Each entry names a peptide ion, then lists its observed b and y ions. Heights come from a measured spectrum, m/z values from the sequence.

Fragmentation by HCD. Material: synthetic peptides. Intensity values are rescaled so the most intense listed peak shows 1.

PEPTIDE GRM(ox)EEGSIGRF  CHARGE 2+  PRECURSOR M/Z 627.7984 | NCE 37
166.086|0.230 <y1>
214.130|0.350 <b2>
322.187|0.050 <y2>
379.209|0.270 <y3>
490.208|0.070 <b4>
492.293|0.160 <y4>
545.259|0.170 <b10^2>
579.325|0.130 <y5>
619.250|0.050 <b5>
636.346|1.000 <y6>
676.272|0.060 <b6>
763.304|0.220 <b7>
765.389|0.720 <y7>
894.432|0.580 <y8>
933.409|0.070 <b9>
1041.467|0.070 <y9>

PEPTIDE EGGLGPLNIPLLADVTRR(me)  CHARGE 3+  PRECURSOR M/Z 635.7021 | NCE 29
187.071|0.010 <b2>
244.093|0.080 <b3>
357.177|0.020 <b4>
414.198|0.010 <b5>
527.822|0.190 <y9^2>
545.352|0.020 <y4>
584.364|0.090 <y10^2>
641.385|0.250 <y11^2>
697.928|0.100 <y12^2>
746.454|0.710 <y13^2>
774.965|1.000 <y14^2>
831.507|0.050 <y15^2>
860.017|0.050 <y16^2>
888.528|0.020 <y17^2>
1054.637|0.020 <y9>

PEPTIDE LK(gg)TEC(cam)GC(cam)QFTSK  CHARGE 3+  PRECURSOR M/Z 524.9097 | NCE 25
147.113|0.180 <y1>
234.145|0.410 <y2>
293.663|0.070 <b4^2>
305.663|0.090 <y5^2>
335.193|0.490 <y3>
356.229|0.330 <b2>
373.679|0.160 <b5^2>
385.679|0.240 <y6^2>
402.189|0.100 <b6^2>
414.189|0.140 <y7^2>
457.277|0.100 <b3>
482.261|0.670 <y4>
494.205|0.410 <y8^2>
546.234|0.130 <b8^2>
558.726|0.030 <y9^2>
586.320|0.380 <b4>
609.250|0.350 <y10^2>
610.320|1.000 <y5>
619.768|0.090 <b9^2>
670.292|0.050 <b10^2>
730.319|0.410 <y11^2>
746.350|0.270 <b5>
770.350|0.540 <y6>
803.372|0.370 <b6>
827.372|0.890 <y7>
963.402|0.130 <b7>
987.402|0.250 <y8>
1091.461|0.080 <b8>

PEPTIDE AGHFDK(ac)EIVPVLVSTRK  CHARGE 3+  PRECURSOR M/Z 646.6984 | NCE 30
147.113|0.070 <y1>
266.125|0.060 <b3>
349.666|0.010 <b6^2>
352.227|0.040 <y6^2>
401.761|0.020 <y7^2>
413.193|0.020 <b4>
414.188|0.160 <b7^2>
450.287|0.630 <y8^2>
470.730|0.160 <b8^2>
491.294|0.130 <y4>
499.821|0.050 <y9^2>
520.264|0.060 <b9^2>
528.220|0.020 <b5>
568.790|0.040 <b10^2>
590.362|0.200 <y5>
618.325|0.020 <b11^2>
698.326|0.070 <b6>
703.446|0.290 <y6>
802.515|0.100 <y7>
827.368|0.470 <b7>
836.985|0.020 <y14^2>
899.567|1.000 <y8>
905.515|0.020 <y15^2>
940.452|0.500 <b8>
998.636|0.050 <y9>
1039.521|0.330 <b9>

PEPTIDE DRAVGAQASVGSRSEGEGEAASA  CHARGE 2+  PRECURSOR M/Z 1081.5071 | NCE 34
628.329|0.077 <b13^2>
736.366|0.231 <b15^2>
829.398|0.308 <b17^2>
922.430|0.231 <b19^2>
1023.994|1.000 <y22^2>

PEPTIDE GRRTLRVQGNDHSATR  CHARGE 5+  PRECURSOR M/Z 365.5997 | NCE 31
175.119|0.300 <y1>
185.619|0.070 <b3^2>
214.130|0.020 <b2>
217.622|0.020 <y4^2>
236.143|0.020 <b4^2>
247.493|0.030 <b6^3>
276.167|0.190 <y2>
286.151|0.080 <y5^2>
292.685|0.030 <b5^2>
323.202|0.010 <b8^3>
343.664|0.010 <y6^2>
347.204|0.320 <y3>
380.223|0.180 <b10^3>
418.566|1.000 <b11^3>
420.270|0.060 <b7^2>
429.197|0.010 <y8^2>
434.236|0.490 <y4>
464.252|0.010 <b12^3>
512.810|0.020 <b9^2>
569.831|0.040 <b10^2>
571.295|0.010 <y5>
627.345|0.030 <b11^2>

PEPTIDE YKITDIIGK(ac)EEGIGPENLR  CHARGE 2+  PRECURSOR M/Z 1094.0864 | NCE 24
175.119|0.070 <y1>
292.166|0.190 <b2>
402.246|0.040 <y3>
405.250|0.140 <b3>
506.297|0.050 <b4>
621.324|0.290 <b5>
628.341|0.150 <y5>
685.363|0.670 <y6>
734.408|0.270 <b6>
847.492|0.490 <b7>
855.468|0.340 <y8>
904.514|0.050 <b8>
984.511|0.250 <y9>
1074.619|0.240 <b9>
1113.553|0.380 <y10>
1203.662|0.160 <b10>
1283.659|0.160 <y11>
1332.705|0.170 <b11>
1340.680|1.000 <y12>
1453.765|0.400 <y13>
1502.810|0.320 <b13>
1559.832|0.070 <b14>
1566.849|0.240 <y14>
1681.875|0.120 <y15>
1782.923|0.170 <y16>

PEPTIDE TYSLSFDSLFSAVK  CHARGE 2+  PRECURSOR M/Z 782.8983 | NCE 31
147.113|0.090 <y1>
246.181|0.060 <y2>
265.118|0.570 <b2>
317.218|0.060 <y3>
352.150|0.340 <b3>
404.250|0.210 <y4>
551.319|0.190 <y5>
664.403|0.050 <y6>
751.435|0.240 <y7>
866.462|0.320 <y8>
1013.530|0.480 <y9>
1100.562|1.000 <y10>
1213.646|0.260 <y11>
1300.678|0.740 <y12>

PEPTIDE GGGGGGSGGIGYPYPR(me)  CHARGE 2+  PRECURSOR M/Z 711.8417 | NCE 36
115.050|0.060 <b2>
172.072|0.100 <b3>
189.135|0.090 <y1>
229.093|0.110 <b4>
286.115|0.080 <b5>
286.187|0.240 <y2>
343.136|0.040 <b6>
430.168|0.030 <b7>
449.251|0.050 <y3>
487.190|0.010 <b8>
544.211|0.020 <b9>
546.303|0.970 <y4>
709.367|0.190 <y5>
766.388|1.000 <y6>
879.472|0.180 <y7>
936.494|0.250 <y8>
993.515|0.450 <y9>
1080.547|0.230 <y10>
1137.569|0.150 <y11>
1194.590|0.080 <y12>
1251.612|0.010 <y13>

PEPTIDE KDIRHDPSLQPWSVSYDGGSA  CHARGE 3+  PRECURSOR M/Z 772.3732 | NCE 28
177.087|0.550 <y2>
234.108|0.040 <y3>
244.129|0.070 <b2>
383.204|0.140 <b6^2>
406.157|0.060 <y5>
475.246|0.040 <b8^2>
531.788|0.200 <b9^2>
569.220|0.050 <y6>
595.817|1.000 <b10^2>
644.344|0.120 <b11^2>
656.252|0.100 <y7>
737.383|0.290 <b12^2>
765.400|0.340 <b6>
780.900|0.220 <b13^2>
830.434|0.330 <b14^2>
873.950|0.310 <b15^2>
955.481|0.110 <b16^2>
1012.995|0.240 <b17^2>
1036.495|0.050 <y19^2>
1041.506|0.200 <b18^2>
1062.569|0.070 <b9>
1070.016|0.410 <b19^2>
1125.485|0.090 <y11>
1190.628|0.180 <b10>

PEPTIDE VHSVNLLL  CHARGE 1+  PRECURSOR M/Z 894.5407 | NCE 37
237.135|1.000 <b2>
324.167|0.690 <b3>
423.235|0.060 <b4>
537.278|0.160 <b5>
650.362|0.110 <b6>
795.472|0.050 <y7>

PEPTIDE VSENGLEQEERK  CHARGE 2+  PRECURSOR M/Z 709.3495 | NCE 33
147.113|0.140 <y1>
187.108|0.480 <b2>
303.214|0.480 <y2>
316.150|0.090 <b3>
432.257|0.430 <y3>
487.215|0.080 <b5>
494.757|0.120 <y8^2>
551.778|0.220 <y9^2>
561.299|0.330 <y4>
616.299|0.160 <y10^2>
659.815|0.230 <y11^2>
689.358|0.610 <y5>
818.400|1.000 <y6>
931.484|0.200 <y7>
988.506|0.520 <y8>
1102.549|0.230 <y9>
1318.623|0.100 <y11>

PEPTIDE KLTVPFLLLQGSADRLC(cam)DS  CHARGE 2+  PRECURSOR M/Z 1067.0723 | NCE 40
242.186|0.532 <b2>
343.234|0.339 <b3>
381.107|0.064 <y3>
442.302|0.403 <b4>
494.192|0.032 <y4>
650.293|1.000 <y5>
765.320|0.097 <y6>
836.357|0.097 <y7>
923.389|0.097 <y8>
980.410|0.548 <y9>
1108.469|0.387 <y10>
1221.553|0.452 <y11>
1334.637|0.306 <y12>
1447.721|0.064 <y13>
1691.842|0.097 <y15>

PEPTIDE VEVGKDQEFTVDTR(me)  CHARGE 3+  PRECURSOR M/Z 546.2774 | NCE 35
189.135|0.080 <y1>
229.118|0.410 <b2>
290.182|1.000 <y2>
405.209|0.150 <y3>
504.278|0.150 <y4>
605.325|0.300 <y5>
626.812|0.090 <y10^2>
655.323|0.110 <y11^2>
704.857|0.110 <y12^2>
752.394|0.260 <y6>
769.378|0.040 <y13^2>
881.436|0.130 <y7>
885.431|0.040 <b8>
1009.495|0.130 <y8>
1124.522|0.230 <y9>